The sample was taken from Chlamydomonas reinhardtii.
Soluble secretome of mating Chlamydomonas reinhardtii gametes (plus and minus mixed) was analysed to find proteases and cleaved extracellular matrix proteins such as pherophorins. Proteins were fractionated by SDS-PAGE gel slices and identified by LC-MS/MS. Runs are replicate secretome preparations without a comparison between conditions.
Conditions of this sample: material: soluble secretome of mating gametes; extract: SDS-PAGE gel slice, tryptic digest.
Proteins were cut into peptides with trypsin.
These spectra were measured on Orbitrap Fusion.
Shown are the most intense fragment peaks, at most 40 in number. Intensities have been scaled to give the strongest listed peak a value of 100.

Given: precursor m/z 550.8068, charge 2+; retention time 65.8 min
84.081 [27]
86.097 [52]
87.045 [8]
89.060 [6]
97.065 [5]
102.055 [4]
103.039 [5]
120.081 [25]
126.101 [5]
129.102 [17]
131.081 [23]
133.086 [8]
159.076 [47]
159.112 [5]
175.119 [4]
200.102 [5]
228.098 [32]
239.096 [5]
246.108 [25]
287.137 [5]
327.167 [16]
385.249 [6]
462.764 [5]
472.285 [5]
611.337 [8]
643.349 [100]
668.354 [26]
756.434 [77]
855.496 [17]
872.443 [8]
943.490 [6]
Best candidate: TGSVLGNSPLR 99%
PTMs: none | Elemental formula: C46H81N15O16 | Monoisotopic mass: 1099.5986 Da | Bonds covered: 7 of 10 | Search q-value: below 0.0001 | Order not fixed by the main ion series: T1-G2, G6-N7, P9-L10
Assigned peaks:
mz,ion
643.349,y6+
756.434,y7+
86.097,immonium L/I
159.076,b2+
228.098,b3-H2O+
246.108,b3+
131.081,a2+
855.496,y8+
327.167,b4-H2O+
385.249,y3+
462.764,y9-H2O++
472.285,y4+
175.119,y1+